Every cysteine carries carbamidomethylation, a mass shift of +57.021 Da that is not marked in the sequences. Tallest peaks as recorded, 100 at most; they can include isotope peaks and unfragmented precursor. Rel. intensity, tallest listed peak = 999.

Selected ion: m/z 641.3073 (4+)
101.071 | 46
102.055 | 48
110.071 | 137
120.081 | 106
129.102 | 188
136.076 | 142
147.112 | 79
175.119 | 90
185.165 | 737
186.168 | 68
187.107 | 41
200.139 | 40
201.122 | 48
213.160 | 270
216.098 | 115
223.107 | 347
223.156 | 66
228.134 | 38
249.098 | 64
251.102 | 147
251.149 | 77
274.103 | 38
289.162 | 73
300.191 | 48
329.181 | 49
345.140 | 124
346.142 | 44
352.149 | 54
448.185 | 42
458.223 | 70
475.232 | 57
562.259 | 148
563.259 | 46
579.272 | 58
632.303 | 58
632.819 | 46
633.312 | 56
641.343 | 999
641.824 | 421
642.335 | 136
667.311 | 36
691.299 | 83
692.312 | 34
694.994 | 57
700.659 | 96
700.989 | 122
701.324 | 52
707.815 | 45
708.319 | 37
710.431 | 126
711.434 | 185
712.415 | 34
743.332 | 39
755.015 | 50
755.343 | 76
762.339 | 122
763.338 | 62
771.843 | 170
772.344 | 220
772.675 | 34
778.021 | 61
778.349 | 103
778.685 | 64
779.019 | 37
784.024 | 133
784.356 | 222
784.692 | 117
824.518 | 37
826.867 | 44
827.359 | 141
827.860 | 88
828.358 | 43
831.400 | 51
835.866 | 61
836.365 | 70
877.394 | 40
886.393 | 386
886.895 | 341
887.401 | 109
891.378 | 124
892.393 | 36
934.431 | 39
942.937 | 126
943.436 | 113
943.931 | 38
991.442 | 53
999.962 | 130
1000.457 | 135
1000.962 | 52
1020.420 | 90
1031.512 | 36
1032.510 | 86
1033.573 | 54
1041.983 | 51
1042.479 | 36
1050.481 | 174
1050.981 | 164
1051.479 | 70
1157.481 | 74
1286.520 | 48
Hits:
- LVSYTNLTQGAKEHEEAESGEGGR (0.99)
Elemental formula: C106H168N32O42
Theoretical neutral mass: 2561.1994 Da
Mass error: +0.3 ppm
Matched intensity: 67%
Bonds covered: 20 of 23
Taxon: Mus musculus
Measured neutral mass: 2561.200 Da
Residues whose order the peaks leave open: L1-V2, G20-E21
Labelled peaks: 101.071 (imm. Q), 102.055 (imm. E), 110.071 (imm. H), 136.076 (imm. Y), 175.119 (y1), 185.165 (a2), 186.168 (a2 13C), 187.107 (VS internal), 200.139 (AK internal), 213.160 (b2), 216.098 (TN internal), 223.107 (SY-CO internal), 228.134 (NL internal), 251.102 (SY internal), 274.103 (ESG internal), 289.162 (y3), 300.191 (b3), 329.181 (TNL internal), 345.140 (AESG internal), 346.142 (AESG internal 13C), 352.149 (SYT internal), 475.232 (y5), 562.259 (y6), 563.259 (y6 13C), 691.299 (y7), 700.659 (y20+++), 700.989 (y20+++ 13C), 701.324 (y20+++ 13C2), 707.815 (y13++), 708.319 (y13++ 13C), 743.332 (y14++), 755.015 (y21+++), 755.343 (y21+++ 13C), 762.339 (y8), 763.338 (y8 13C), 771.843 (y15++), 772.344 (y15++ 13C), 784.024 (y22+++), 784.356 (y22+++ 13C), 784.692 (y22+++ 13C2), 826.867 (y16-H2O++), 827.359 (y16-NH3++), 827.860 (y16-NH3++ 13C), 828.358 (y16-NH3++ 13C2), 835.866 (y16++), 836.365 (y16++ 13C), 877.394 (y17-H2O++), 886.393 (y17++), 886.895 (y17++ 13C), 887.401 (y17++ 13C2), 891.378 (y9), 934.431 (y18-NH3++), 942.937 (y18++), 943.436 (y18++ 13C), 943.931 (y18++ 13C2), 991.442 (y19-NH3++), 999.962 (y19++), 1000.457 (y19++ 13C), 1000.962 (y19++ 13C2), 1020.420 (y10), 1050.481 (y20++), 1050.981 (y20++ 13C), 1051.479 (y20++ 13C2), 1157.481 (y11), 1286.520 (y12)

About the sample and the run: Sample from Mus musculus. Sample conditions: genotype: wild type; material: lung; extract: integral membrane fraction (carbonate-extracted); time: adult. Peptides were generated by digestion with trypsin.